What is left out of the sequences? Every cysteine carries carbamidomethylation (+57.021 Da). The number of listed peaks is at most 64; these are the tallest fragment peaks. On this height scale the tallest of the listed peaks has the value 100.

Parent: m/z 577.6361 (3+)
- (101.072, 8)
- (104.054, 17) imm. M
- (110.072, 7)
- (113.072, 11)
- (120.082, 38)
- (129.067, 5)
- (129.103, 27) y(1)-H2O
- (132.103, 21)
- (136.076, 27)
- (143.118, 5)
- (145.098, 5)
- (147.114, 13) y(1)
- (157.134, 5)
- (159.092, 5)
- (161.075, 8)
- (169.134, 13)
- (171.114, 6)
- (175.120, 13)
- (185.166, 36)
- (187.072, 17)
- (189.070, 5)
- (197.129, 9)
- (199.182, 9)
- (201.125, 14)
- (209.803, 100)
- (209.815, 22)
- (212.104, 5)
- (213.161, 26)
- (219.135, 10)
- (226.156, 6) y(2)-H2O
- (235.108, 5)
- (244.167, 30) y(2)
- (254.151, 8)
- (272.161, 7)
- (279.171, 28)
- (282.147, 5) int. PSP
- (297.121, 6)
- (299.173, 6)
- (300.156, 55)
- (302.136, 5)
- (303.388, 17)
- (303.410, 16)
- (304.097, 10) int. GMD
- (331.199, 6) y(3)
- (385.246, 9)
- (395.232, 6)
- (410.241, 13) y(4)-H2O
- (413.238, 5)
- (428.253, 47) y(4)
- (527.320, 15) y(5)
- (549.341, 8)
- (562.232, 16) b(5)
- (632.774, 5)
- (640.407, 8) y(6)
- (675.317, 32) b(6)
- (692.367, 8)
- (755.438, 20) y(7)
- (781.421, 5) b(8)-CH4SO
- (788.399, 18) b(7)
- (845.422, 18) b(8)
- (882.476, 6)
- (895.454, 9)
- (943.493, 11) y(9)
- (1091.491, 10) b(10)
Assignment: KGM(+15.99)NDLLGMDLVPSPK (confidence 99%)
Chemical formula: C74H127N19O24S2
Mass error: +7.0 ppm
Explained intensity: 34%
Backbone bonds with an ion: 11 of 15
Source protein: Cytochrome c oxidase subunit 5A, mitochondrial (COX5A, Q94514)
Location: 60-75
Protein's organism: Drosophila melanogaster
Residues the ladder does not order: K1-D5

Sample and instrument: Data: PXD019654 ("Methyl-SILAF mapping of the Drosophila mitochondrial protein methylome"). Sample from Drosophila melanogaster. Protease for the digest: trypsin. Fragmentation type: HCD.